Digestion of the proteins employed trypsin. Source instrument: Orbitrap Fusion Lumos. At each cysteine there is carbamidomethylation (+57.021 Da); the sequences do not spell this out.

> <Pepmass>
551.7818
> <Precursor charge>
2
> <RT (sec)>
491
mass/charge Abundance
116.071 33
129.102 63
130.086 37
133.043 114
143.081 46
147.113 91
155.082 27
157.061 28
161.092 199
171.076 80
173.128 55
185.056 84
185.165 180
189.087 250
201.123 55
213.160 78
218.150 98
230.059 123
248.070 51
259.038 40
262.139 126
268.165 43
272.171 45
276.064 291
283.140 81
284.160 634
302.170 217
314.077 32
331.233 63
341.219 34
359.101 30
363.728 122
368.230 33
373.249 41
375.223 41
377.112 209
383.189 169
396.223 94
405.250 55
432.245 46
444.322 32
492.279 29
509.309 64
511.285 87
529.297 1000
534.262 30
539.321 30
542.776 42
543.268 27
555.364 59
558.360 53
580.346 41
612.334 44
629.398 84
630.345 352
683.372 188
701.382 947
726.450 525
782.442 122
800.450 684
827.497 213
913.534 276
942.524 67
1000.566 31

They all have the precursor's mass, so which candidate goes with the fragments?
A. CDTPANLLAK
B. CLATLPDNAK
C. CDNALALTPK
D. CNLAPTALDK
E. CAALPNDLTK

Choose A, CDTPANLLAK. Matched b and y fragment ions: 12 for A, 3 for B, 4 for C, 4 for D and 3 for E.

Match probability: 99%
Assigned peaks:
129.102	y1-H2O
130.086	y1-NH3
133.043	a1
147.113	y1
201.123	y2-NH3
218.150	y2
248.070	a2
276.064	b2
283.140	PAN internal
331.233	y3
341.219	NLL internal
359.101	b3-H2O
363.728	y7^2+
377.112	b3
396.223	PANL internal
405.250	y8-H2O^2+
444.322	y4
509.309	PANLL internal
542.776	prec-H2O^2+
543.268	prec-NH3^2+
558.360	y5
580.346	PANLLA internal
629.398	y6
726.450	y7
827.497	y8
942.524	y9
Looks chimeric with: TSLVATPGIDK (2+, m/z 551.31): b2 189.087, y2 262.139, b3 302.170, y3 375.223, y4 432.245, y5 529.297, y6 630.345, y7 701.382, y8 800.450, y9 913.534, y10 1000.566